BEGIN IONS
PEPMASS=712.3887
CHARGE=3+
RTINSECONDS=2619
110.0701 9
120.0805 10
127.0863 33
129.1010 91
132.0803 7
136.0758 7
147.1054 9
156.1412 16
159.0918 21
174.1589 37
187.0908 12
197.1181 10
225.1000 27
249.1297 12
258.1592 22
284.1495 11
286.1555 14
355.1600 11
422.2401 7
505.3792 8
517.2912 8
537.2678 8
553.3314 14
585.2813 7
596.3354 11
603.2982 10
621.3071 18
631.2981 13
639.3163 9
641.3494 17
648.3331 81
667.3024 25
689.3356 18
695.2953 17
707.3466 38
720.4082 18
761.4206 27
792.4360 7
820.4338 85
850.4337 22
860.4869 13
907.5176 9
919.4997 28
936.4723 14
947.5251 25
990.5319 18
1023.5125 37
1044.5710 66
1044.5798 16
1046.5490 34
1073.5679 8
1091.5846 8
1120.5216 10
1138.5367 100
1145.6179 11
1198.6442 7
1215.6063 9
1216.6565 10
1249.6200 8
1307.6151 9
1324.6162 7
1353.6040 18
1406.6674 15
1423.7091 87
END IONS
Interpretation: SHPLGSQLVATPSVLPEQFK (99%)
Molecular formula: C97H155N25O29
Matched intensity: 43%
Cleavages seen: 11 of 19
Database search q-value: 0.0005
Neutral mass: 2134.144 Da
Marked peaks: 129.10 is y1-H2O | 820.43 is b8 | 648.33 is y5 | 1044.57 is y9 | 707.35 is b7 | 919.50 is b9 | 761.42 is y6 | 225.10 is b2 | 947.53 is y8 | 990.53 is b10 | 689.34 is b7-H2O | 860.49 is y7 | 1145.62 is y10 | 355.16 is int. PEQ | 120.08 is imm(F) | 1216.66 is y11 | 110.07 is imm(H) | 1091.58 is b11 | 1073.57 is b11-H2O | 422.24 is y3 | 792.44 is a8 | 1198.64 is y11-H2O

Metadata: The proteins underwent trypsin digestion.